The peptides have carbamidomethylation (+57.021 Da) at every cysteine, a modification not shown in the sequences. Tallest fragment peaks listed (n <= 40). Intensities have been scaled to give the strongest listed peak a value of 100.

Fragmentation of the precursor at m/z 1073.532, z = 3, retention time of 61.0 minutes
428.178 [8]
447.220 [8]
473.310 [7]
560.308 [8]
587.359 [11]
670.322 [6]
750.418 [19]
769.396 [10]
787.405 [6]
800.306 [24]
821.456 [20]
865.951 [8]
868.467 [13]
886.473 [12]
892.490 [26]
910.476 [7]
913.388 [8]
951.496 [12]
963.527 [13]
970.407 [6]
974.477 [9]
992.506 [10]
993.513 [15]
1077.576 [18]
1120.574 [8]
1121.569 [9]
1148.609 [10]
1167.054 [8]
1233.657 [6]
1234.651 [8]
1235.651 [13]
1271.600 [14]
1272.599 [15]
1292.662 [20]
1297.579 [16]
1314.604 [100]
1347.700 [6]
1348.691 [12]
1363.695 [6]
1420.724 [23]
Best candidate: LVVTETGWPSAGDENEIGAGSANAAAYNGGLVK - strong, 90%
Elemental formula: C139H216N38O50
Calculated mass: 3217.5528 Da
Cleavages seen: 13 of 32
Neutral mass: 3217.574 Da
Residues whose order the peaks leave open: L1-W8, P9-I17, G29-K33
Labelled peaks:
* 428.178 = internal PSAGD
* 473.310 = y5
* 587.359 = y6
* 750.418 = y7
* 821.456 = y8
* 868.467 = b8-H2O
* 886.473 = b8
* 892.490 = y9
* 963.527 = y10
* 1077.576 = y11
* 1148.609 = y12
* 1167.054 = y25²⁺
* 1235.651 = y13
* 1292.662 = y14
* 1363.695 = y15
* 1420.724 = y16

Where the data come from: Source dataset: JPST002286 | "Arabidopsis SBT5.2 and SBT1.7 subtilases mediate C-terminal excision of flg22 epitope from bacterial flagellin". Apoplastic fluid or o-chlorophenol-extracted culture medium proteins (or gel pieces) reduced with TCEP, alkylated, Lys-C/trypsin digested, C18 desalted; flagellin digests extracted without trypsin. Nano-LC C18, Q Exactive DDA, HCD top10. The sample: organism: Arabidopsis thaliana; strain: Columbia; material: submerged culture medium; genotype: wild type; medium: B5 liquid medium with 1% sucrose; extract: Lys-C/trypsin digest. Digestion was done with trypsin. Data were collected with HCD fragmentation on Q Exactive.